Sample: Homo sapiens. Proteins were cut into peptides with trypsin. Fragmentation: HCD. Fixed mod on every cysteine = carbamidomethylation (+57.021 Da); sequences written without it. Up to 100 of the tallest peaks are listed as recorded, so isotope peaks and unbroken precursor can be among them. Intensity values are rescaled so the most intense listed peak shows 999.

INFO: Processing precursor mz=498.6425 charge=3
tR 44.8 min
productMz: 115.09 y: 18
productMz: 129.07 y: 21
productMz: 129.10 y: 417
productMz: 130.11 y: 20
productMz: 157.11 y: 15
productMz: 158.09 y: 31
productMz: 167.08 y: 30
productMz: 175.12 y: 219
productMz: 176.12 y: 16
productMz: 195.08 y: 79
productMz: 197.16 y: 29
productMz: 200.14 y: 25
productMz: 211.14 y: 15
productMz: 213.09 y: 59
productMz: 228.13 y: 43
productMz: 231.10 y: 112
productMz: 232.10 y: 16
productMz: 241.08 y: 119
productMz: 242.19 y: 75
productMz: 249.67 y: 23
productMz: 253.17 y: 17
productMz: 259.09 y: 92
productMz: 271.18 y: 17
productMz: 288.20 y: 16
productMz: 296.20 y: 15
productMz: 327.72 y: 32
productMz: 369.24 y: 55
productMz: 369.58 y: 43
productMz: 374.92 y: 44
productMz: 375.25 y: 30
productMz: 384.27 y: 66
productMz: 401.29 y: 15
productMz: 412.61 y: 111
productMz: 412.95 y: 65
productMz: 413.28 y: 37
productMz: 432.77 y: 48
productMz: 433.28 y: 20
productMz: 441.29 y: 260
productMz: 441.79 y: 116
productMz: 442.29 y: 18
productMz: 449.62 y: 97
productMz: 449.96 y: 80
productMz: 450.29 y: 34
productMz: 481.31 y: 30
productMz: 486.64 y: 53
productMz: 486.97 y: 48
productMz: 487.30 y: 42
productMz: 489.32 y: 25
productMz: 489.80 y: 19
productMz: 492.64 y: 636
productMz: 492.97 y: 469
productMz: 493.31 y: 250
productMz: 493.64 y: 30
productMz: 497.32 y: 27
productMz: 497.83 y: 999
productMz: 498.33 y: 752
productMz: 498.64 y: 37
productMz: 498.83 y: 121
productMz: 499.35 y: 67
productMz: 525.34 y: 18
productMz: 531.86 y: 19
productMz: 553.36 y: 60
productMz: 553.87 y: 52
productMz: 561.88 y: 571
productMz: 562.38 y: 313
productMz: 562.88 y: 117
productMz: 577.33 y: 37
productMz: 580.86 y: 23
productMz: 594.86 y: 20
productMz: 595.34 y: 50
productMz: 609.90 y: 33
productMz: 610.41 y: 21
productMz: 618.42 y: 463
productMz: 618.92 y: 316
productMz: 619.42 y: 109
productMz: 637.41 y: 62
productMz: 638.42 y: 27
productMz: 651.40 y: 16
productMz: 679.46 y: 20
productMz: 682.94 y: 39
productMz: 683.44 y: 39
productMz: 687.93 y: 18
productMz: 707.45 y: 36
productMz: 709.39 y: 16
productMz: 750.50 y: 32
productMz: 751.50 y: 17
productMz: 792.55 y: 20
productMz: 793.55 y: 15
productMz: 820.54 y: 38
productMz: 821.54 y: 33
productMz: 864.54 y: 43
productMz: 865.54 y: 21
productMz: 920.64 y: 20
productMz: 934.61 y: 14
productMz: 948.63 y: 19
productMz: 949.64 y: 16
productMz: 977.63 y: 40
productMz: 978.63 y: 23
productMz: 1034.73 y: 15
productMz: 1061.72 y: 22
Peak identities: y1 = 175.12, y2 = 288.20, y3 = 401.29, y4++ = 249.67, y5++ = 327.72, y6++ = 384.27, y7++ = 441.29, y9++ = 561.88, y9+++ = 374.92, y10++ = 618.42, y10+++ = 412.61, y11++ = 682.94, b2 = 259.09, y1-H2O = 157.11, y1-NH3 = 158.09, y2-NH3 = 271.18, y4-NH3 = 481.31, y5-NH3 = 637.41, y6-NH3 = 750.50, y7-NH3 = 864.54, y7-NH3++ = 432.77, y8-NH3 = 977.63, y8-NH3++ = 489.32, y9-NH3++ = 553.36, y10-NH3++ = 609.90, b2-H2O = 241.08, b5-H2O = 595.34, b6-H2O = 709.39, b11-H2O++ = 651.40, a2 = 231.10, p-H2O+++ = 492.64, p+++ = 498.64, int. LN-CO = 200.14, int. PL = 211.14, int. LN = 228.13, int. LK = 242.19, int. LNIR = 497.32, y1 isotope = 176.12, a2 isotope = 232.10, y9+++ isotope = 375.25, y10+++ isotope = 412.95, y10+++ 2nd isotope = 413.28, y7-NH3++ isotope = 433.28, y7++ isotope = 441.79, y7++ 2nd isotope = 442.29, p-H2O+++ isotope = 492.97, p-H2O+++ 2nd isotope = 493.31, p-H2O+++ 3rd isotope = 493.64, y9-NH3++ isotope = 553.87, y9++ isotope = 562.38, y9++ 2nd isotope = 562.88, y10-NH3++ isotope = 610.41, y10++ isotope = 618.92, y10++ 2nd isotope = 619.42, y5-NH3 isotope = 638.42, y11++ isotope = 683.44, y6-NH3 isotope = 751.50, y7-NH3 isotope = 865.54, y8-NH3 isotope = 978.63
Suggested sequence: EELKLNIRPLLR - 99%
PTMs: none
Monoisotopic mass: 1492.9089 Da
Precursor error: -2.2 ppm
Share of listed intensity explained: 62%
Cleavages seen: 10 of 11
Protein: 116 kDa U5 small nuclear ribonucleoprotein component (EFTUD2, Q15029)
Location: 406-417
Protein's organism: Homo sapiens
Precursor neutral mass: 1492.906 Da